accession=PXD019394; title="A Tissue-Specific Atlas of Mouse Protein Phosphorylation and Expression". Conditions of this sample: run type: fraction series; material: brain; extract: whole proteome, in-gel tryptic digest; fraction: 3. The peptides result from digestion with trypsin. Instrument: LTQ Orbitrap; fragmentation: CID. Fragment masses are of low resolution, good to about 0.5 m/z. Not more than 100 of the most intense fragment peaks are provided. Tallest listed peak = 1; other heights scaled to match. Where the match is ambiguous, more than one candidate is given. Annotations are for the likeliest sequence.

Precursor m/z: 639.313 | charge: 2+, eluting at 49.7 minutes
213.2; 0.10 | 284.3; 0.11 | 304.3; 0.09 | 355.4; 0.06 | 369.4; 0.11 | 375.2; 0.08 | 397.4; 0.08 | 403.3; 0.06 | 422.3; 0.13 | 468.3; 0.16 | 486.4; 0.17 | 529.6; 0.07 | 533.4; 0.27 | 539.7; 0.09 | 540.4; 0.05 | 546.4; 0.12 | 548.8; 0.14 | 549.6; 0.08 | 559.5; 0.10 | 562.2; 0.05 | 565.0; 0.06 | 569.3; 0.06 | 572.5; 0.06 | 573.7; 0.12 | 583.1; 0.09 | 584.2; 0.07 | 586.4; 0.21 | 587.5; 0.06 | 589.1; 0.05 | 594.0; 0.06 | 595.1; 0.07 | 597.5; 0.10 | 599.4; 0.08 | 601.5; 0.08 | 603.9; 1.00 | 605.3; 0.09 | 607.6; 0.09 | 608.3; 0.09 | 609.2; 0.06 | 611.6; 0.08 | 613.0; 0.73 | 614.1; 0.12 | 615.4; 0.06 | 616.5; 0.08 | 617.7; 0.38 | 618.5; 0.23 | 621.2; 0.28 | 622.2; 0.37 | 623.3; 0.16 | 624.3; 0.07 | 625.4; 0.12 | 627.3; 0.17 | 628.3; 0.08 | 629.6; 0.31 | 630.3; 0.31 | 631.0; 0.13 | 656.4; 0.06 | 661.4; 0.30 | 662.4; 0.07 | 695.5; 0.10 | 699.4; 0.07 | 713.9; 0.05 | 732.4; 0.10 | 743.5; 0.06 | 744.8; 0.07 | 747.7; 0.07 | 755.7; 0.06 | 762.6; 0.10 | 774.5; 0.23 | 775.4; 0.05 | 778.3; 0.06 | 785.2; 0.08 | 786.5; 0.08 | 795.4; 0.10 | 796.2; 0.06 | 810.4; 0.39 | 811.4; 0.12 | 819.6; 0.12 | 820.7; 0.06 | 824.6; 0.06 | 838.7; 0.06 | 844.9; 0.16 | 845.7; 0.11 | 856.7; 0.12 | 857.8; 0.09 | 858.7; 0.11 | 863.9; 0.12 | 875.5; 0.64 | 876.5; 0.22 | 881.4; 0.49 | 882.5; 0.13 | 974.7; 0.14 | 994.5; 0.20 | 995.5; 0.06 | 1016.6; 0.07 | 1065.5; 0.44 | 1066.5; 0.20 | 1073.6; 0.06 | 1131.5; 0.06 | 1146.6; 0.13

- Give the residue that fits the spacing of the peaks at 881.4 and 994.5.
  Difference 113.1, in line with leucine or isoleucine (L/I) (residue mass 113.1).

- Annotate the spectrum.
  y7 at 881.4 | y9 at 1065.5 | y6 at 810.4 | y9++ at 533.4 | y9 iso1 at 1066.5 | y8 at 994.5 | b5 at 468.3 | y3 at 422.3 | y7 iso1 at 882.5 | y6 iso1 at 811.4 | b3 at 284.3 | a4 at 369.4 | y5 at 695.5 | b2 at 213.2 | y10++ or b6 at 583.1 | b4 at 397.4 | b9 at 1016.6 | b7 at 743.5 | y8 iso1 at 995.5 | b10 at 1131.5

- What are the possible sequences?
  LVALADC[Carbamidomethyl]LC[Carbamidomethyl]DK
Estimated confidence: high, 99%

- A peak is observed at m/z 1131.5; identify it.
  m/z 1131.5 is due to b10, that is, the first 10 residues (LVALADCLCD), charge 1+.